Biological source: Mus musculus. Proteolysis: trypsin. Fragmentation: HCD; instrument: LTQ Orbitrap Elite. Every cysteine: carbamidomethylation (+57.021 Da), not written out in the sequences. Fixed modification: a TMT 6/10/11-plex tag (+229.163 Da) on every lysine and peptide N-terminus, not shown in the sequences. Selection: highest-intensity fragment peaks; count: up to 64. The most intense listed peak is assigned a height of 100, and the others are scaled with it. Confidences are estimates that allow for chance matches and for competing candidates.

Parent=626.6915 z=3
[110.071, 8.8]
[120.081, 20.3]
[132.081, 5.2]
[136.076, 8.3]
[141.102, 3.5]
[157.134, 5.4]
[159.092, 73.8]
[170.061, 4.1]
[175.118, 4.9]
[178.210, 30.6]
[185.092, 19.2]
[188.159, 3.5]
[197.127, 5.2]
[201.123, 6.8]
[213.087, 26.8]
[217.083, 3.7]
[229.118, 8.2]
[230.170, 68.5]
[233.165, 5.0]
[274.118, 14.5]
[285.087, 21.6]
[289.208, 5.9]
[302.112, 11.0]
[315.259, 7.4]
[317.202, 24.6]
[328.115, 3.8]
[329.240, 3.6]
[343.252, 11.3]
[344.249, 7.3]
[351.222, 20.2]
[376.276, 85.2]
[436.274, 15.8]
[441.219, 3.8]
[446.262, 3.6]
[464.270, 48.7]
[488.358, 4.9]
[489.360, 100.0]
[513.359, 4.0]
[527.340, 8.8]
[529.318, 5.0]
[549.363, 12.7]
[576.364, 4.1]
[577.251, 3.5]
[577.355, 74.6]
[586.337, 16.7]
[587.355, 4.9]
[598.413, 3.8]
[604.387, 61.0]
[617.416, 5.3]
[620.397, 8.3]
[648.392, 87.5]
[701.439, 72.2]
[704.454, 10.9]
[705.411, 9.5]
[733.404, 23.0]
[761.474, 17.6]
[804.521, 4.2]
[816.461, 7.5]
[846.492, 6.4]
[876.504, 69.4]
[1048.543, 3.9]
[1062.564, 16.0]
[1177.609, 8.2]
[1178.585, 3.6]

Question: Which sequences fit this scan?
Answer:
* SFLALDWDPDLK	0.90

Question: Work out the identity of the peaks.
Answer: imm. F at 120.081, imm. W at 159.092, internal DP-CO at 185.092, internal LD-CO at 201.123, internal DP at 213.087, internal LD at 229.118, intact tag at 230.170, internal DW-CO at 274.118, a1 at 289.208, internal DW at 302.112, b1 at 317.202, internal DPD at 328.115, y4^2 at 351.222, y1 at 376.276, a2 at 436.274, b2-H2O at 446.262, b2 at 464.270, y2 at 489.360, a3 at 549.363, b3 at 577.355, y3-NH3 at 587.355, y3 at 604.387, a4 at 620.397, b4 at 648.392, y4 at 701.439, b5 at 761.474, y5 at 816.461, b6 at 876.504, b8 at 1177.609

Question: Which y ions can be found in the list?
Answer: y1, y2, y3, y4 and y5.